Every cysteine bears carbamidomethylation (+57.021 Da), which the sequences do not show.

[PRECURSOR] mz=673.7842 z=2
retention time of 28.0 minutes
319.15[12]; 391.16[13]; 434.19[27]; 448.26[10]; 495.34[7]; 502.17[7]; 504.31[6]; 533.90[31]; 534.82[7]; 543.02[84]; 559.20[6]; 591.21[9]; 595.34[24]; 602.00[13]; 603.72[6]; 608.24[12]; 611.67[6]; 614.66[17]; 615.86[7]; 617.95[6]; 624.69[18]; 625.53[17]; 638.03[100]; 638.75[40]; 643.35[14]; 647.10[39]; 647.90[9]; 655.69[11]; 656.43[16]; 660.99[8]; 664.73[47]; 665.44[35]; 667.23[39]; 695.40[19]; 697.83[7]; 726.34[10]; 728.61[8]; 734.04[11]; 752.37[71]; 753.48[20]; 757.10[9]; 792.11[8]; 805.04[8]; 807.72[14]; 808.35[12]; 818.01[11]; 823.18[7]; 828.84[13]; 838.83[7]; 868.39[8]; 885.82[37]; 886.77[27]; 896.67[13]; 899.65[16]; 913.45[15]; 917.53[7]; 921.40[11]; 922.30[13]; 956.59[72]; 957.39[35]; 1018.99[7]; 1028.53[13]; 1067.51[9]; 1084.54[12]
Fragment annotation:
mz,ion
319.15,y3+
391.16,b3+
434.19,y4+
448.26,b4+
543.02,y11++
595.34,b5+
638.03,y6+
664.73,precursor-H2O++
695.40,y7+
752.37,y8+
753.48,y8+ isotope
899.65,y9+
913.45,b9+
956.59,y10+
957.39,y10+ isotope
1028.53,b10+
1067.51,y11-NH3+
1084.54,y11+
Suggested sequence: MMQGFGGGFN(deam)SGR
P(correct): 99%
Modified residues: deamidation on N10; Elemental formula: C56H83N17O18S2; Monoisotopic mass: 1345.5543 Da; Backbone bonds with an ion: 8 of 12; Neutral mass: 1345.554 Da

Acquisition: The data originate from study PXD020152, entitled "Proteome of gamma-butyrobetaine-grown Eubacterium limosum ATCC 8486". Organism: Eubacterium limosum. Conditions of this sample: strain: ATCC 8486; genome: CP019962.1; material: cells; treatment: gamma-butyrobetaine as growth substrate; dose: 50 mM; medium: defined anaerobic low salt medium. The digesting enzyme was trypsin. Mass spectrometer used: Orbitrap Fusion. Fragment tolerance: 0.5 m/z.